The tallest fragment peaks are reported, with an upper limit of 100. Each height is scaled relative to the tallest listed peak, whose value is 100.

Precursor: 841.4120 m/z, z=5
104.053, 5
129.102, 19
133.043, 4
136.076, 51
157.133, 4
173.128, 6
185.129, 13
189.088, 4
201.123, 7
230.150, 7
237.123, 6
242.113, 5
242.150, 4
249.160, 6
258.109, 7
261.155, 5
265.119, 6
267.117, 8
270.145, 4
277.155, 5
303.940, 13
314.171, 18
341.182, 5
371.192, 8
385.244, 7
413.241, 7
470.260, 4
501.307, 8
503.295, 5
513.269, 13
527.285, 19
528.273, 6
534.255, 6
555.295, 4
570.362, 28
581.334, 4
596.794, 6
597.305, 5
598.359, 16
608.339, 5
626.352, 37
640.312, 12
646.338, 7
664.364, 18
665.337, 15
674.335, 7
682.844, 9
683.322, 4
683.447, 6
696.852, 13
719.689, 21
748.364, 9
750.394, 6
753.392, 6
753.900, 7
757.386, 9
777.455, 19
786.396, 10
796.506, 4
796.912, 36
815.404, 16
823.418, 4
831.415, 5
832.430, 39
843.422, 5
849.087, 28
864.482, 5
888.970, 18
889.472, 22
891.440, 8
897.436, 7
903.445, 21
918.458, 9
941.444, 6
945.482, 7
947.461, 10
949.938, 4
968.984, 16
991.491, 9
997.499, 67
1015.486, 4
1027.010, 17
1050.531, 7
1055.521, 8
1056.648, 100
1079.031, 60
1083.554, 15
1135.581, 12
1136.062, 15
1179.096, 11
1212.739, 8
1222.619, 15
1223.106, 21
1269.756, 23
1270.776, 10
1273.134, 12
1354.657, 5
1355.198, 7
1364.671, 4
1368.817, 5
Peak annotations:
503.30  y5
918.46  y9
1055.52  y10 +H
528.27  y10 2+
596.79  y11 2+ +H
640.31  y12 2+ +S
696.85  y13 2+ +L
753.39  y14 2+ +L
796.91  y15 2+ +S
832.43  y16 2+ +A
555.30  y16 3+
888.97  y17 2+ +L
968.98  y18 2+ +C(cam)
997.50  y19 2+ +G
665.34  y19 3+
1079.03  y20 2+ +Y
719.69  y20 3+
1135.58  y21 2+ +L
757.39  y21 3+
1179.10  y22 2+ +S
786.40  y22 3+
1222.62  y23 2+ +S
815.40  y23 3+
1273.13  y24 2+ +T
849.09  y24 3+
1354.66  y25 2+ +Y
903.45  y25 3+
230.15  b2 +TK
501.31  b5 +ASL
664.36  b6 +Y
777.46  b7 +L
864.48  b8 +S
597.31  b11 2+ +TNN
1364.67  b13 +GN
682.84  b13 2+
748.36  b14 2+ +M
823.42  y16-H2O 2+
371.19  b4-NH3
242.15  b5-H2O 2+
674.34  b13-NH3 2+
1015.49  b19-NH3 2+
173.13  int. SL-CO
189.09  int. ST
201.12  int. SL
237.12  int. YT-CO
249.16  int. LY-CO
258.11  int. QE
265.12  int. YT
277.16  int. LY
385.24  int. LASL
104.05  immonium M
133.04  immonium C(cam)
136.08  immonium Y
753.90  y14 2+ isotope
889.47  y17 2+ isotope
Best match: TKASLYLSTNNGNMYTSSLYGC(cam)LASLLSHHSAQELAGSR (0.99)
Modified residues: carbamidomethylation on C22
Elemental formula: C179H284N52O61S2
Monoisotopic mass: 4202.0161 Da
Error: +1.8 ppm
Intensity explained: 57%
Source protein: Hydroxymethylglutaryl-CoA synthase, mitochondrial (Hmgcs2, P54869)
Residues the ladder does not order: T1-K2, A3-L5, T9-N11, G12-N13, S31-E34, L35-R39
Probably co-isolated: IAEVGGVPYLLPLVNK, 2+, precursor 841.50. Ions: b2 185.13, y2 261.16, b3 314.17, b4 413.24, b5 470.26, b6 527.29, y5 570.36, b7 626.35, y6 683.45, y9 1056.65, y11 1212.74, y12 1269.76, y13 1368.82

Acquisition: Sample organism: Mus musculus. The sample: genotype: wild type; health: healthy. Proteolytic enzyme: trypsin. MS instrument: Q Exactive HF-X | fragmentation: HCD.